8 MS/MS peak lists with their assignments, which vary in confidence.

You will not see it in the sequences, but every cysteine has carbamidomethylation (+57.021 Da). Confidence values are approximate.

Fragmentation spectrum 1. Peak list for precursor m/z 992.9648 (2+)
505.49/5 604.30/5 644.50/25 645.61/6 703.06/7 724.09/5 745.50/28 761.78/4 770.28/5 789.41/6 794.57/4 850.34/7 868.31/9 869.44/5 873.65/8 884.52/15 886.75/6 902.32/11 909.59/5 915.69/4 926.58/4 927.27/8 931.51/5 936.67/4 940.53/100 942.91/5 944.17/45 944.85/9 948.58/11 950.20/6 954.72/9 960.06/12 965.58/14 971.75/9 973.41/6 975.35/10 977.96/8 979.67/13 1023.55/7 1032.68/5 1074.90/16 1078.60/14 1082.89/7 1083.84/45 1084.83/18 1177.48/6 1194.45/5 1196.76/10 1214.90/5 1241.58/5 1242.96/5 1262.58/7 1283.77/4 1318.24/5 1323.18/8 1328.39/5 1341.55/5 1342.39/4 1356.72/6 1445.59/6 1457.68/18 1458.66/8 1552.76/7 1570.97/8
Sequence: NN[Deamidated]GQITCLPLQTPCPDR [0.65]; else N[Deamidated]NGQITCLPLQTPCPDR [0.20]; else NNGQ[Deamidated]ITCLPLQTPCPDR [0.10]
The fragments leave the site open.
Protein match: GDSL esterase/lipase At1g33811 (At1g33811, Q8L5Z1) | Residues: 313-329
Fragment assignments (first sequence): y5 at 644.50, y5 13C at 645.61, y6 at 745.50, b7 at 789.41, y7 at 873.65, b8-H2O at 884.52, b8 at 902.32, y16-H2O^2 at 927.27, y9 at 1083.84, y9 13C at 1084.83, y10 at 1196.76, y11 at 1356.72, y12 at 1457.68, y12 13C at 1458.66, y13-H2O at 1552.76, y13 at 1570.97

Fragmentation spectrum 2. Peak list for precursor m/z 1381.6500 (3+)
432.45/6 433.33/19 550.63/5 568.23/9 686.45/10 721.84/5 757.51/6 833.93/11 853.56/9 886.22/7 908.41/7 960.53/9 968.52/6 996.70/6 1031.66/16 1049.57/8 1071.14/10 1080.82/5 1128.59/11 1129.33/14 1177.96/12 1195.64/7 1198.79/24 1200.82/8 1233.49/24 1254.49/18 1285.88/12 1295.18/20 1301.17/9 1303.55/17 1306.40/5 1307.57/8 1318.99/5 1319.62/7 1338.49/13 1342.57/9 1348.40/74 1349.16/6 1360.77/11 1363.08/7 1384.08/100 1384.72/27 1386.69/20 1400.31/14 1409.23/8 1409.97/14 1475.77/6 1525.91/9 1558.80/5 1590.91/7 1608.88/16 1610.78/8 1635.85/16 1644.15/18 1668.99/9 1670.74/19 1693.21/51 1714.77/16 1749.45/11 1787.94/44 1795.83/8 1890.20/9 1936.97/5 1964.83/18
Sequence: unknown

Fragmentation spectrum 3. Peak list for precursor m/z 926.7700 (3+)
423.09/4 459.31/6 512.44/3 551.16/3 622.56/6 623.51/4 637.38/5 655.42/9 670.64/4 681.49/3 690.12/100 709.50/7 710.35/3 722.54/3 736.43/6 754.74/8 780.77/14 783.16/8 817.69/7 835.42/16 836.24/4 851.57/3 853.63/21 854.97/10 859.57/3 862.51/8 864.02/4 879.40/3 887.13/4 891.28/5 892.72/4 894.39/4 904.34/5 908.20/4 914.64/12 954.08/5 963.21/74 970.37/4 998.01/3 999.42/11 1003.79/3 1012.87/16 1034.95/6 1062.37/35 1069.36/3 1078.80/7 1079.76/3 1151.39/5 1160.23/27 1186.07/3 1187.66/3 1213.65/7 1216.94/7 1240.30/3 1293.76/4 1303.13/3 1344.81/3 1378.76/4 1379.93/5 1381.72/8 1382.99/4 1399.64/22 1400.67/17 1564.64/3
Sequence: no confident match

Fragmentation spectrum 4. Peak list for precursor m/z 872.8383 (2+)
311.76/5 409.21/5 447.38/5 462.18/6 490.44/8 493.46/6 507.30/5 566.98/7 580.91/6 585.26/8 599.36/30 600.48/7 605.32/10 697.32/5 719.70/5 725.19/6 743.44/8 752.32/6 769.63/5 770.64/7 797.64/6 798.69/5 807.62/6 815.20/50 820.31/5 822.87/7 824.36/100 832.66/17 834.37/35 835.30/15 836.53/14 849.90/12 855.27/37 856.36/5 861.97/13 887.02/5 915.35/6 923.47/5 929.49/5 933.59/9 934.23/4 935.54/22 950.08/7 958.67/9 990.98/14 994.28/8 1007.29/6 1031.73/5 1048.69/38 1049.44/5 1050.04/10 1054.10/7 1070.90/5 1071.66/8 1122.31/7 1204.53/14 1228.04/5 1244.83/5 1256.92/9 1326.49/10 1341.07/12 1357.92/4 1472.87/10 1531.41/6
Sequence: S[Phospho]GSNN[Deamidated]GVDTNLDAEDR [0.50]; else SGS[Phospho]NN[Deamidated]GVDTNLDAEDR [0.40]; else S[Phospho]GSN[Deamidated]NGVDTNLDAEDR [0.10]
The fragments leave the site open.
Protein match: Probable sucrose-phosphate synthase 2 (SPS2, Q9FY54) | Residues: 713-728
Fragment assignments (first sequence): b4-NH3 at 409.21, y4 at 490.44, b7-H3PO4 at 599.36, b7-H3PO4 13C at 600.48, y5 at 605.32, b7 at 697.32, y7 at 832.66, b10-H3PO4 at 929.49, y8 at 933.59, y9 at 1048.69, y11 at 1204.53, b13 at 1326.49, b14-H3PO4 at 1357.92, b15-H3PO4 at 1472.87

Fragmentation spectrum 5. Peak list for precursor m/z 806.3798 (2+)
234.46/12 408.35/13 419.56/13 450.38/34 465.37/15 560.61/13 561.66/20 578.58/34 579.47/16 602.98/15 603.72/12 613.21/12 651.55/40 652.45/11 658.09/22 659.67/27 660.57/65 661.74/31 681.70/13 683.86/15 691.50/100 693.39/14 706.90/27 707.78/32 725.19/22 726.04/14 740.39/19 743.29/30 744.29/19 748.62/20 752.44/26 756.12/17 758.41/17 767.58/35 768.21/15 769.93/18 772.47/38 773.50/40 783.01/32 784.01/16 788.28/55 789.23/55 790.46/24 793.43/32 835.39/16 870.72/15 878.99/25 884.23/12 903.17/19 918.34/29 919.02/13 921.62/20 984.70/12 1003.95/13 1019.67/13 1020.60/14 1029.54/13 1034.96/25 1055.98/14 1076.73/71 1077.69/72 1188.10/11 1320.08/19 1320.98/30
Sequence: YEN[Deamidated]QGTNLLQTDSK [0.50]; else YENQGTN[Deamidated]LLQTDSK [0.35]; else YENQ[Deamidated]GTNLLQTDSK [0.10]
The fragments leave the site open.
Protein match: Glutathione S-transferase F2 (GSTF2, P46422) | Residues: 79-92
Fragment assignments (first sequence): y2 at 234.46, b3 at 408.35, y4 at 450.38, y5 at 578.58, y5 13C at 579.47, y11^2 at 602.98, y12^2 at 660.57, y6 at 691.50, y13^2 at 725.19, b8 at 921.62, y9 at 1019.67, y10 at 1076.73

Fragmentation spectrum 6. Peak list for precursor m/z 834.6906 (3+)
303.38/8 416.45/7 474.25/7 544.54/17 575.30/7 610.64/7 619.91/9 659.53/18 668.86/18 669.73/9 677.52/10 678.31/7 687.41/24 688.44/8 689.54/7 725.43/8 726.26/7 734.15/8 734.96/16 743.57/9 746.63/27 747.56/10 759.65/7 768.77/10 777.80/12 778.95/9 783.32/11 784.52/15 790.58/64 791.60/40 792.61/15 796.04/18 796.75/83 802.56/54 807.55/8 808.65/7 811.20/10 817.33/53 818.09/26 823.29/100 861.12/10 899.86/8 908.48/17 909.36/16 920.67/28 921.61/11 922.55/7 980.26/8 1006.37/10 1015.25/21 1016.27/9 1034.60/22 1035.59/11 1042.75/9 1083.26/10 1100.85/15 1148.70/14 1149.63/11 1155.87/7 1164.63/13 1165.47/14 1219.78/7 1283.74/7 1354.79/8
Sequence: AGTEN[Deamidated]GRPSS[Phospho]SSAANNSSSDQIQR [0.30]; else AGTEN[Deamidated]GRPS[Phospho]SSSAANNSSSDQIQR [0.30]; else AGTEN[Deamidated]GRPSSS[Phospho]SAANNSSSDQIQR [0.25]; else AGTEN[Deamidated]GRPSSSS[Phospho]AANNSSSDQIQR [0.10]
The fragments leave the site open.
Protein match: Topless-related protein 2 (TPR2, Q9LRZ0) | Residues: 1108-1131
Fragment assignments (first sequence): y2 at 303.38, y3 at 416.45, b5 at 474.25, y4 at 544.54, y11^2 at 610.64, y5 at 659.53, b7 at 687.41, b7 13C at 688.44, b15^2 at 734.96, y6 at 746.63, y6 13C at 747.56, y22-H3PO4^3 at 759.65, b8 at 784.52, y15-H2O^2 at 807.55, y16-H3PO4^2 or y23^3 at 811.20, y17^2 at 908.48, y8 at 920.67, y8 13C at 921.61, b20^2 at 980.26, y19^2 at 1015.25, y9 at 1034.60, y9 13C at 1035.59, b22^2 at 1100.85, y10 at 1148.70, y10 13C at 1149.63, b23-H2O^2 at 1155.87, b23^2 at 1164.63, y11 at 1219.78, b13 at 1283.74, b14 at 1354.79

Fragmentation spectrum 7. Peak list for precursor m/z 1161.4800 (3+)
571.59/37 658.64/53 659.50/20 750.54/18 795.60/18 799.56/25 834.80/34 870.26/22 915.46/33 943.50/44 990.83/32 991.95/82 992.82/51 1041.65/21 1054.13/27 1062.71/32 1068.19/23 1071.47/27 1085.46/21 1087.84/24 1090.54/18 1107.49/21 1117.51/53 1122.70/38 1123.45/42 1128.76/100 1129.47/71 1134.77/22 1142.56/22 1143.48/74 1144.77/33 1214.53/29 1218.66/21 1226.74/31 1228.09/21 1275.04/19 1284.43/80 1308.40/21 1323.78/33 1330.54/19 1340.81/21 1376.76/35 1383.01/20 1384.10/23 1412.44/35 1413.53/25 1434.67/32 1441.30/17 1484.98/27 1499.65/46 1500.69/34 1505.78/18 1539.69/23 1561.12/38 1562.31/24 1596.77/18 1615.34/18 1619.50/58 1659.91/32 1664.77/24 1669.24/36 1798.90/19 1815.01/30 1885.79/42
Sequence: ESQEQQANNNADAVDEAAGSEPT[Phospho]EEESPIDVK with an M+1 precursor [0.65]; else ESQEQQANN[Deamidated]NADAVDEAAGSEPTEEES[Phospho]PIDVK [0.10]; else ESQEQQANN[Deamidated]NADAVDEAAGS[Phospho]EPTEEESPIDVK [0.05]
Fragment assignments (first sequence): y5 at 571.59, y6 at 658.64, y6 13C at 659.50, y16^2 at 870.26, b8 at 915.46, b18^2 at 943.50, y18^2 at 991.95, y19^2 at 1041.65, y20-H2O^2 at 1068.19, y21-H3PO4^2 at 1085.46, y21^2 at 1134.77, b10 at 1143.48, b11 at 1214.53, y10 at 1226.74, y24^2 at 1284.43, y11 at 1323.78, y26^2 at 1376.76, b26^2 at 1412.44, b14 at 1499.65, b14 13C at 1500.69, y13 at 1539.69, b29^2 at 1561.12, y14 at 1596.77, b17 at 1815.01, b18 at 1885.79

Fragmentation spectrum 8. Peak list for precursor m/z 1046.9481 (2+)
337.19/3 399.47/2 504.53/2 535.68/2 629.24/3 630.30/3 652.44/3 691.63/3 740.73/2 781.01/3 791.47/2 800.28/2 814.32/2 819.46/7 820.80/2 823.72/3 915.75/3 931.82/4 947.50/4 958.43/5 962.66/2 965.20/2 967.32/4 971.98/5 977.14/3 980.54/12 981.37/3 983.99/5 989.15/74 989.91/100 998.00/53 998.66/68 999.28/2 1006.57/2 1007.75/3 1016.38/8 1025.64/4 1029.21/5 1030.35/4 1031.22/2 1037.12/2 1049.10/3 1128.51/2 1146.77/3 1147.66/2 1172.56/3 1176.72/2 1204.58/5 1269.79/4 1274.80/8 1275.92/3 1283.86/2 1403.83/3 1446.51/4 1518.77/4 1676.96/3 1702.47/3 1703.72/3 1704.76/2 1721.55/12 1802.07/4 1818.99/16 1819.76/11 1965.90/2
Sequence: [Acetyl]-ATTTTEATKTSS[Phospho]TNGEDQK [0.55]; else [Acetyl]-ATTTTEATKT[Phospho]SSTNGEDQK [0.35]; else [Acetyl]-ATTTTEATKTS[Phospho]STNGEDQK [0.10]
The fragments leave the site open.
Protein match: Caffeoyl-CoA O-methyltransferase 1 (CCOAOMT1, O49499) | Residues: 2-20
Fragment assignments (first sequence): b8 at 819.46, y8 at 958.43, precursor-H3PO4^2 at 998.00, y10-H2O at 1128.51, y11-H3PO4 at 1176.72, b12-H3PO4 at 1204.58, y11 at 1274.80, y11 13C at 1275.92, b13 at 1403.83, y15 at 1676.96, b16 at 1703.72, b16 13C at 1704.76, b17 at 1818.99

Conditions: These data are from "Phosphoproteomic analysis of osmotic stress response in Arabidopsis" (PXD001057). Species: Arabidopsis thaliana. Acquired on LTQ Orbitrap. MS2 resolution: low (0.5 m/z tolerance).